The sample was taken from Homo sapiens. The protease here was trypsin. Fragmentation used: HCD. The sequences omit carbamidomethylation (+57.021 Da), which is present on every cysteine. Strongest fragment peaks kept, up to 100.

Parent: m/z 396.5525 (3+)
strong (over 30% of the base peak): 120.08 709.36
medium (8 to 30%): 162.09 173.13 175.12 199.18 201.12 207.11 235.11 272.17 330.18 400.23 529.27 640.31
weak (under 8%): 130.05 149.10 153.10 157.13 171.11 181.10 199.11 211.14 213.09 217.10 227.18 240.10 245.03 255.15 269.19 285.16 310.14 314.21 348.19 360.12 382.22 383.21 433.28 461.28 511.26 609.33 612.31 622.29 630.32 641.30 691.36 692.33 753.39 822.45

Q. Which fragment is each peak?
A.
y1 +R	175.12
y2 +P	272.17
y3 +Q	400.23
y4 +E	529.27
y5 +T	630.32
b2 +FS	235.11
b3 +L	348.19
b4 +L	461.28
y2-NH3	255.15
y3-H2O	382.22
y3-NH3	383.21
y4-H2O	511.26
y5-H2O	612.31
y6-H2O	709.36
y7-H2O	822.45
b2-H2O	217.10
b3-H2O	330.18
a2	207.11
int PT-CO	171.11
int SL-CO	173.13
int PT-H2O	181.10
int PT	199.11
int LL-CO	199.18
int SL	201.12
int LP	211.14
int LL	227.18
int SLL	314.21
imm F	120.08

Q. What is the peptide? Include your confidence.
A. FSLLPTEQPR
How sure: 99%
Runners-up: none

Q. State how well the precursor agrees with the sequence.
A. The calculated m/z comes out at 396.5522, for an error of +0.9 ppm.

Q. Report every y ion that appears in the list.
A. y1, y2, y3, y4 and y5.

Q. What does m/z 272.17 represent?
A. Identity of m/z 272.17: y2 - the last 2 residues (PR), charge 1+.